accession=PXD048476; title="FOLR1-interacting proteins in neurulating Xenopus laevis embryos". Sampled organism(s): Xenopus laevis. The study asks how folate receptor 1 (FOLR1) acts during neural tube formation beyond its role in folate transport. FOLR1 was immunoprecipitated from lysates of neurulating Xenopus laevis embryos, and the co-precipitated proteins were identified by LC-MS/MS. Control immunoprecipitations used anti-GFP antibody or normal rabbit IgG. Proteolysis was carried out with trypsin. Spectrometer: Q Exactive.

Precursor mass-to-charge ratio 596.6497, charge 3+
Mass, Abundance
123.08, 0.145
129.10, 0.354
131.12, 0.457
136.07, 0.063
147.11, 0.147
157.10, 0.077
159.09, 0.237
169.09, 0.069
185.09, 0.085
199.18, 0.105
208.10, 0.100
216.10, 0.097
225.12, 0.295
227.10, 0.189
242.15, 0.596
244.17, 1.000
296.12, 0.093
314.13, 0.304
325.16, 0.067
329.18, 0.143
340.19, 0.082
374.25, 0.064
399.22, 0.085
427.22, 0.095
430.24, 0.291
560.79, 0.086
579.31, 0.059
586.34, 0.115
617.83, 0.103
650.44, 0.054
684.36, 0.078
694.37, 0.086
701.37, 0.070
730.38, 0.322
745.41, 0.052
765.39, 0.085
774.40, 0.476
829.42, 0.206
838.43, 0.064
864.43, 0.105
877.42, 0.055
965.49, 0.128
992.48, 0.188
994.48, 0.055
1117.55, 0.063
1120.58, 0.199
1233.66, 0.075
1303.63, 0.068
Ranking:
- IQSPEIKEYNGVWPK (uncertain)
- IQSPELKEYNGVWPK (uncertain)
I/L variants: identical fragment masses.
Neutral mass: 1786.927 Da
Identified fragments for the leading candidate:
147.11	y(1)
244.17	y(2)
430.24	y(3)
586.34	y(5)
992.48	y(8)
1120.58	y(9)
560.79	y(9)++
1233.66	y(10)
730.38	y(12)++
242.15	b(2)
329.18	b(3)
129.10	y(1)-H2O
765.39	y(13)-NH3++
829.42	y(14)-NH3++
225.12	b(2)-NH3
157.10	internal GV
185.09	internal SP
216.10	internal QS
227.10	internal PE
296.12	internal SPE-H2O
314.13	internal SPE
340.19	internal PEI
427.22	internal SPEI
136.07	imm. Y
159.09	imm. W